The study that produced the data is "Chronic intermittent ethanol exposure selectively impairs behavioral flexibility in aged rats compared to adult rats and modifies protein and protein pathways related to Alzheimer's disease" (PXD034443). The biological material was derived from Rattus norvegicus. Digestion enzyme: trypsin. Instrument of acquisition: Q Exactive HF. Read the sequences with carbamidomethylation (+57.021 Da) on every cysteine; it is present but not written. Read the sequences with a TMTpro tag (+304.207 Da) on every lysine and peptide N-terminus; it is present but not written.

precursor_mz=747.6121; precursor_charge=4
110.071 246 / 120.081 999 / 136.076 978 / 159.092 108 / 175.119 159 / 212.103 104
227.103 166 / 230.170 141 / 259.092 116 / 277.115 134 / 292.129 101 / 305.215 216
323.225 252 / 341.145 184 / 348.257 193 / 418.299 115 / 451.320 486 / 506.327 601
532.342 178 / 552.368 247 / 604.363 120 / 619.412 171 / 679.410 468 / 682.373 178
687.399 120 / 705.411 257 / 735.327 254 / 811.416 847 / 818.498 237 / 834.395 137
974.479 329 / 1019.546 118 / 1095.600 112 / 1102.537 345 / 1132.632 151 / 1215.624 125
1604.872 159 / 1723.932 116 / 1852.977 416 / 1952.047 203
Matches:
#1 ALDTLYNIISNDEEEEVEENSTR (high)
Modifications: only the fixed ones | Error: -0.8 ppm | Matched intensity: 26% | Cleavages seen: 7 of 22 | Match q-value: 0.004 | Organism: Rattus norvegicus | Neutral mass: 2986.419 Da | Order not shown by the fragments: A1-D3, Y6-N7, I8-E16, E18-T22
Labelled peaks:
- y1, 175.119
- y6, 735.327
- y7, 834.395
- b3, 604.363
- b4, 705.411
- b5, 818.498
- b7, 1095.600
- b4-18, 687.399
- a1, 348.257
- imm. Y, 136.076
- intact tag, 305.215